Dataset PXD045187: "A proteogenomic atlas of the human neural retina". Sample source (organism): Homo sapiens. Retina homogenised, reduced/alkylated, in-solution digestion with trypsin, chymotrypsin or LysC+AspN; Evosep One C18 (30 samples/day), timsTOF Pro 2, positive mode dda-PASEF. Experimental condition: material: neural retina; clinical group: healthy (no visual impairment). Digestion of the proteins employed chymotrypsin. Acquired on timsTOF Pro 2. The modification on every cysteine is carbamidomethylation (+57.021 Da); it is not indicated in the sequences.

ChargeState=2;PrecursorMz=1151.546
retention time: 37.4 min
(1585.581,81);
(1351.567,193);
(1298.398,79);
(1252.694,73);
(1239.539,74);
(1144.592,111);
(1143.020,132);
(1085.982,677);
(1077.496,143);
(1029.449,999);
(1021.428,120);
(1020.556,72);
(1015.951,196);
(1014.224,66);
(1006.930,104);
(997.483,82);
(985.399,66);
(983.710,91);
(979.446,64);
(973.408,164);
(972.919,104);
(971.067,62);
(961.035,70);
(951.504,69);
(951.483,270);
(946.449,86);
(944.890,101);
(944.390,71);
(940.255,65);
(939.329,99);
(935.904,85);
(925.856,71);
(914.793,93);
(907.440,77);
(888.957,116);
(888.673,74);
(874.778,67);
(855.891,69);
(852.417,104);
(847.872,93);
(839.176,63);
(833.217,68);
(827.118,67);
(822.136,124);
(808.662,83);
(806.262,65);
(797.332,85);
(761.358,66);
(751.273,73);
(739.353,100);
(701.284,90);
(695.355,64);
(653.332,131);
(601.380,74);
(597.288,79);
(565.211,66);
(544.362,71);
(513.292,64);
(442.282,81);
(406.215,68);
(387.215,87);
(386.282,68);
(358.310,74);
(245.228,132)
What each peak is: 1351.567 y12; 739.353 b7; 852.417 b8; 951.483 b9; 944.390 b17 2+; 972.919 b18 2+; 1029.449 b19 2+; 1085.982 b20 2+; 935.904 b17-NH3 2+; 1077.496 b20-NH3 2+; 1143.020 precursor-NH3 2+; 944.890 b17 2+ isotope; 973.408 b18 2+ isotope
Rank 1: AHTNVESLVNEYDDNGEGIIL, 0.90
Molecular formula: C98H152N26O38
Theoretical neutral mass: 2301.0761 Da
Intensity explained: 43%
Protein match: Protein disulfide-isomerase A3 (PDIA3, P30101)
Position in protein: 185-205
Species: Homo sapiens
Measured neutral mass: 2301.077 Da